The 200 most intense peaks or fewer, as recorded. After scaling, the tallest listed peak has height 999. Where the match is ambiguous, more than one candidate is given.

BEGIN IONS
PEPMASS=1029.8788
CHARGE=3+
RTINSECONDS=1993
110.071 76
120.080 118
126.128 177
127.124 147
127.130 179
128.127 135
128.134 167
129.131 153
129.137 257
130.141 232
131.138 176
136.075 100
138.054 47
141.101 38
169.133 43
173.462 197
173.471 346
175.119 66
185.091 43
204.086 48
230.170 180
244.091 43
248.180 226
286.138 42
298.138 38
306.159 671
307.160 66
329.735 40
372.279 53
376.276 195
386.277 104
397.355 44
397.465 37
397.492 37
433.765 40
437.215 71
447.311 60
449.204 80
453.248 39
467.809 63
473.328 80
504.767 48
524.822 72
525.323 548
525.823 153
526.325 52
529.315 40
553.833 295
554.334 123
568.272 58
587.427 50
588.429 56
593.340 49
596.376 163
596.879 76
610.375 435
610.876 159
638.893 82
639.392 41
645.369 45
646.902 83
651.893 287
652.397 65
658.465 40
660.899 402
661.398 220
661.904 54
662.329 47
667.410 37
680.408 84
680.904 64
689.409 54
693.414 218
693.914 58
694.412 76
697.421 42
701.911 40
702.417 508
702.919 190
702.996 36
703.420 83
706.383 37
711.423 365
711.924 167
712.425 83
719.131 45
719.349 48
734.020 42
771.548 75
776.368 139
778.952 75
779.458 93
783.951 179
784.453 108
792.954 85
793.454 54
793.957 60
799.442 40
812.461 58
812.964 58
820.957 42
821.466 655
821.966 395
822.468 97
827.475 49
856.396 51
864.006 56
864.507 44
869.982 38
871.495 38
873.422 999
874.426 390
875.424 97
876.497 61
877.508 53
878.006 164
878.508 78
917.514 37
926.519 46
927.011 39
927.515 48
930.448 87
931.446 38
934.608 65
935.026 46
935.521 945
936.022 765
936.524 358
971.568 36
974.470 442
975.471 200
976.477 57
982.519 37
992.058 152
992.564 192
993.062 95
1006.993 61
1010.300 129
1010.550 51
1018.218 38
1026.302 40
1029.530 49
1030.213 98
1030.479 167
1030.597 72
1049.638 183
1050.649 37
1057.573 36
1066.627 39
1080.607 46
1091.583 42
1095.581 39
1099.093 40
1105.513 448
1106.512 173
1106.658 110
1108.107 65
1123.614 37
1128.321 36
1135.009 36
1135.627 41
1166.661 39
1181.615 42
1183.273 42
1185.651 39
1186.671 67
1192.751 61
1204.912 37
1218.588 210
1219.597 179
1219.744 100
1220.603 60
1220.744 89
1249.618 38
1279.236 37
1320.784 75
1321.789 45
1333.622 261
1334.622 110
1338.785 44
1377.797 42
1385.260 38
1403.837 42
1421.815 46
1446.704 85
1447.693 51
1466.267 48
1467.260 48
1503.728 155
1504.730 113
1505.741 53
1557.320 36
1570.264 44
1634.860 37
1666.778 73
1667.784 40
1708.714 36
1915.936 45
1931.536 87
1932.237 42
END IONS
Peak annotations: y1 +R at 175.12, y2 +M at 306.16, y6 at 662.33, y7 +G at 719.35, y8 +G at 776.37, y9 +P at 873.42, y9++ at 437.22, y10 +T at 974.47, y11 +M at 1105.51, y12 +L at 1218.59, y13 +D at 1333.62, y14 +L at 1446.70, y15 +G at 1503.73, y16 +Y at 1666.78, b1 +[TMT6plex]-K[TMT6plex] at 587.43, b2 +A at 658.47, b2++ at 329.74, b3 +I at 771.55, b3++ at 386.28, b4 +Y at 934.61, b4++ at 467.81, b5 +D at 1049.64, b5++ at 525.32, b6 +G at 1106.66, b6++ at 553.83, b7 +L at 1219.74, b7++ at 610.38, b8 +T at 1320.78, b8++ at 660.90, b9++ +T at 711.42, b10++ +Y at 792.95, b11++ +G at 821.47, b12++ +L at 878.01, b13++ +D at 935.52, b14++ +L at 992.06, b15++ +M at 1057.57, b16++ +T at 1108.11, y9-NH3 at 856.40, b8-H2O++ at 651.89, b9-H2O at 1403.84, b9-H2O++ at 702.42, b10-H2O++ at 783.95, b11-H2O++ at 812.46, b13-H2O++ at 926.52, b16-H2O++ at 1099.09, int DGL at 286.14, int IYDG at 449.20, int PGGGIA at 453.25, Imm-Y at 136.08, intact tag at 230.17, reporter ion at 126.13, reporter ion at 127.12, reporter ion at 127.13, reporter ion at 128.13, reporter ion at 128.13, reporter ion at 129.13, reporter ion at 129.14, reporter ion at 130.14, reporter ion at 131.14, y2 isotope at 307.16, b5++ isotope at 525.82, b5++ 2nd isotope at 526.33, b6++ isotope at 554.33, b7++ isotope at 610.88, b8-H2O++ isotope at 652.40, b8++ isotope at 661.40, b8++ 2nd isotope at 661.90, b9-H2O++ isotope at 702.92, b9-H2O++ 2nd isotope at 703.42, b9++ isotope at 711.92, b9++ 2nd isotope at 712.43, b10-H2O++ isotope at 784.45, b10++ isotope at 793.45, b10++ 2nd isotope at 793.96, b11-H2O++ isotope at 812.96, b11++ isotope at 821.97, b11++ 2nd isotope at 822.47, y9 isotope at 874.43, y9 2nd isotope at 875.42, b12++ isotope at 878.51, b13++ isotope at 936.02, b13++ 2nd isotope at 936.52, y10 isotope at 975.47, y10 2nd isotope at 976.48, b14++ isotope at 992.56, b14++ 2nd isotope at 993.06, b5 isotope at 1050.65, y11 isotope at 1106.51, y12 isotope at 1219.60, y12 2nd isotope at 1220.60, b7 isotope at 1220.74, b8 isotope at 1321.79, y13 isotope at 1334.62, y15 isotope at 1504.73, y15 2nd isotope at 1505.74, y16 isotope at 1667.78
Peptide: [TMT6plex]-K[TMT6plex]AIYDGLTTYGLDLMTPGGGIADMR - high
Mods: a TMT 6/10/11-plex tag on the N-terminus and a TMT 6/10/11-plex tag on K1 | Theoretical neutral mass: 3086.6186 Da | Bonds covered: 21 of 24 | From protein: T-complex protein 1 subunit beta (CTHT_0000220, G0RXS5) | Taxon: Chaetomium thermophilum | Precursor neutral mass: 3086.615 Da | Order taken from the database: G20-D23

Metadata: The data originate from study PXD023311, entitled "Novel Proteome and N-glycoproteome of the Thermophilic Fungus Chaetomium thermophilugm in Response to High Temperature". The sample was obtained from Thermochaetoides thermophila. The sample: strain: CGMCC 3.17990; material: mycelium; medium: CCM medium; time: 3 days growth; temperature: 30, 50 and 55 °C mixed in one TMT set; fraction: 17. enzyme=trypsin. Tandem mass spectra were obtained on Q Exactive Plus by means of HCD fragmentation.